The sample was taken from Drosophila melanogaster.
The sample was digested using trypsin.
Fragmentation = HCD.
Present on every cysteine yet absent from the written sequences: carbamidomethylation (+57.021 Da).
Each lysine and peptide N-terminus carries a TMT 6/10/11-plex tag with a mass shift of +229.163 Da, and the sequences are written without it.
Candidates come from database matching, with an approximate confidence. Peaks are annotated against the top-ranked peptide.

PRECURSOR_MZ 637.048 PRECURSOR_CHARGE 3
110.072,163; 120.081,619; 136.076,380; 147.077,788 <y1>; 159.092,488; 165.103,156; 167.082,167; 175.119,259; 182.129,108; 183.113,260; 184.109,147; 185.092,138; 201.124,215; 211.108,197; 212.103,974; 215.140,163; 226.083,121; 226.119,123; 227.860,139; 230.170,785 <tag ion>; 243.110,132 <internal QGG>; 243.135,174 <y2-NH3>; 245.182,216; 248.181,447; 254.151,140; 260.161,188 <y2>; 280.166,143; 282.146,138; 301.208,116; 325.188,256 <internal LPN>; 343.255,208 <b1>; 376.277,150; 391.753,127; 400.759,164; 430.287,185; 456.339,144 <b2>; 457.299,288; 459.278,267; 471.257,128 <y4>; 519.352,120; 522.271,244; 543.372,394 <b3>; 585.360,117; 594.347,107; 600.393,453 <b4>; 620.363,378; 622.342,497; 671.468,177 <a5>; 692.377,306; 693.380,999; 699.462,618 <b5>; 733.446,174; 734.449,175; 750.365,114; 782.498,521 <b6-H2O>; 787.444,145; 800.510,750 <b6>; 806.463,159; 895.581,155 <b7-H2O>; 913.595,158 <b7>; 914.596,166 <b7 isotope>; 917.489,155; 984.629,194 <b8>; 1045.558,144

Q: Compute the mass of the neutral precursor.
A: Evaluating 3 × (m/z − 1.00728) gives 1908.122 Da.

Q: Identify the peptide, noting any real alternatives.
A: LLSGVTIAQGGVLPNIQ
ID confidence: 99%

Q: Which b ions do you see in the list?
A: b1, b2, b3, b4, b5, b6, b7 and b8.